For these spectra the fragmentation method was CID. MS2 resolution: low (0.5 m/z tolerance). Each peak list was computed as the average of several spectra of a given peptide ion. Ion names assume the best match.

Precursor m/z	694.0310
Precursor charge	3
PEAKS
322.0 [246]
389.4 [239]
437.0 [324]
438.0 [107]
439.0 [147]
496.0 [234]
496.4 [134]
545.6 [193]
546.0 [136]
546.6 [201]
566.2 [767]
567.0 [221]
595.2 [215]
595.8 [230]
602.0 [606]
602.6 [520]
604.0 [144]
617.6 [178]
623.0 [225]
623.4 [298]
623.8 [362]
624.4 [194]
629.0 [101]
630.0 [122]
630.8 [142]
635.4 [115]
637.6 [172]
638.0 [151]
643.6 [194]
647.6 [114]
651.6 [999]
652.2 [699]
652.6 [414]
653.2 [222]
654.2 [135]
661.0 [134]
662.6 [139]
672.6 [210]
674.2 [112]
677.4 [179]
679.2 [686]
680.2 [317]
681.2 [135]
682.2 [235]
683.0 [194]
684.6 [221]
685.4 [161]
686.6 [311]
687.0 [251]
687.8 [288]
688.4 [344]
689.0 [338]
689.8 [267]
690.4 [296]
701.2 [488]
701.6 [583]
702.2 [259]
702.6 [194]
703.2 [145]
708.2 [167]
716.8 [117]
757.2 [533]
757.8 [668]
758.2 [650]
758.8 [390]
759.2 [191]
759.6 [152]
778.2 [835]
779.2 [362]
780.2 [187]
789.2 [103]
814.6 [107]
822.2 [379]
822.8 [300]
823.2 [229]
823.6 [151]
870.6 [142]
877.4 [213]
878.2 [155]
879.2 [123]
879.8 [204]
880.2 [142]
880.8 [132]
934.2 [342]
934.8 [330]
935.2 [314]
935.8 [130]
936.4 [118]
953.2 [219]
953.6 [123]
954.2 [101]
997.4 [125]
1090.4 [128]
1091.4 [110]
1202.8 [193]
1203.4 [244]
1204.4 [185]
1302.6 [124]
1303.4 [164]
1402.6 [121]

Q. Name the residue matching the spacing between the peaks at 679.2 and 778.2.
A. Peak-to-peak difference 99.0; matches valine (V), residue mass 99.1.

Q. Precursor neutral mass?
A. Evaluating 3 × (m/z − 1.00728) gives 2079.071 Da.

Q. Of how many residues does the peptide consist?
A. Length: 17 residues.

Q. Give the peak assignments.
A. 322.0 is y2 | 437.0 is y3 | 566.2 is y4 | 679.2 is y5 | 778.2 is y6 | 877.4 is y7 | 496.0 is y8++ | 934.2 is y15++ | 1090.4 is b9 | 545.6 is b9++ | 1203.4 is b10 | 602.0 is b10++ | 1302.6 is b11 | 651.6 is b11++ | 701.6 is b12++ | 757.8 is b13++ | 822.2 is b14++ | 879.8 is b15++ | 953.6 is b16++ | 438.0 is y3 M+1 | 680.2 is y5 M+1 | 779.2 is y6 M+1 | 1091.4 is b9 M+1 | 1204.4 is b10 M+1

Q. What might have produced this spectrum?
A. LVPLDQM(+15.99)YNLVVLEDFR (very strong)

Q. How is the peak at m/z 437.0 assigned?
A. Peak at m/z 437.0, assigned y3: the last 3 residues (DFR), charge 1+.

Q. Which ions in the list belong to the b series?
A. b9, b10, b11, b12, b13, b14, b15 and b16.

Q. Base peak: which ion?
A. The peak at m/z 651.6 belongs to b11++, i.e. the first 11 residues (LVPLDQMYNLV), charge 2+.

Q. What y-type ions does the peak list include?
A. y2, y3, y4, y5, y6, y7, y8 and y15.